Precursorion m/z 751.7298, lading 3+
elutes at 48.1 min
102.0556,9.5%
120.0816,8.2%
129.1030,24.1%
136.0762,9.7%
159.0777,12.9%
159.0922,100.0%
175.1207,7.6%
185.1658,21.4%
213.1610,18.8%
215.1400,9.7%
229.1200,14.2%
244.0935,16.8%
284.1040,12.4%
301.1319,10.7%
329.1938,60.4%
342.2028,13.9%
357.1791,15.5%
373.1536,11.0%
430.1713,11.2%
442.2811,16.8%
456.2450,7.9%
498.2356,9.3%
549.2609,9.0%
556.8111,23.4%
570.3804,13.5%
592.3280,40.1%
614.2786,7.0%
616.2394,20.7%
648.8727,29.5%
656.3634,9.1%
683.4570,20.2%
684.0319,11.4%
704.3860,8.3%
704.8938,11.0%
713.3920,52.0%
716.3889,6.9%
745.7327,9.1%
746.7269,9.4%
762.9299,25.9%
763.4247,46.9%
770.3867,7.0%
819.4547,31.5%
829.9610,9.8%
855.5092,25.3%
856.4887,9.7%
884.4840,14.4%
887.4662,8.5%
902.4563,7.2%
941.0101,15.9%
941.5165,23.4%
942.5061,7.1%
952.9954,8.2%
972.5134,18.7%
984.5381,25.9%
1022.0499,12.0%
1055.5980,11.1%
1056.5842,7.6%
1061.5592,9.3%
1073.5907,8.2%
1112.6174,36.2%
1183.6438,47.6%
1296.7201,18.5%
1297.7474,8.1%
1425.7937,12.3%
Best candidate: DAWNELVEIAGAEGDIKLPGR 90%
PTMs: none
Precursor error: +10.6 ppm
Intensity explained: 77%
Cleavages seen: 15 of 20
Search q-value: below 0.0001
What each peak is: Imm-E at 102.0556, a2 at 159.0777, Imm-W at 159.0922, y1 at 175.1207, int(LV-CO) at 185.1658, int(LV) at 213.1610, int(VE) at 229.1200, int(NE) at 244.0935, int(WN) at 301.1319, y3 at 329.1938, int(ELV) at 342.2028, int(NEL) at 357.1791, b3 at 373.1536, int(WNE) at 430.1713, y4 at 442.2811, int(NELV) at 456.2450, y11(2+) at 556.8111, y5 at 570.3804, y12(2+) at 592.3280, b5 at 616.2394, y13(2+) at 648.8727, y6 at 683.4570, y14-H2O(2+) at 704.3860, y14-H2O(2+) isotope at 704.8938, y14(2+) at 713.3920, precursor-H2O(3+) at 745.7327, y15(2+) at 762.9299, y15(2+) isotope at 763.4247, y16(2+) at 819.4547, y8 at 855.5092, y18(2+) at 941.0101, y18(2+) isotope at 941.5165, y9 at 984.5381, y10 at 1055.5980, y11 at 1112.6174, y12 at 1183.6438, y13 at 1296.7201, y14 at 1425.7937

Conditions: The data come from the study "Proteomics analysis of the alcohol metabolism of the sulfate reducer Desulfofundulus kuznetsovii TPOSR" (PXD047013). Species sampled: Desulfofundulus sp. TPOSR. Recorded for this sample: strain: TPOSR (DSM 110707); genome: GCF_011393055.1; material: cells; treatment: lactate (20 mM) as electron donor; time: mid-exponential phase. The peptides come from proteins digested with trypsin. Recorded with HCD fragmentation (instrument: Orbitrap Exploris 480).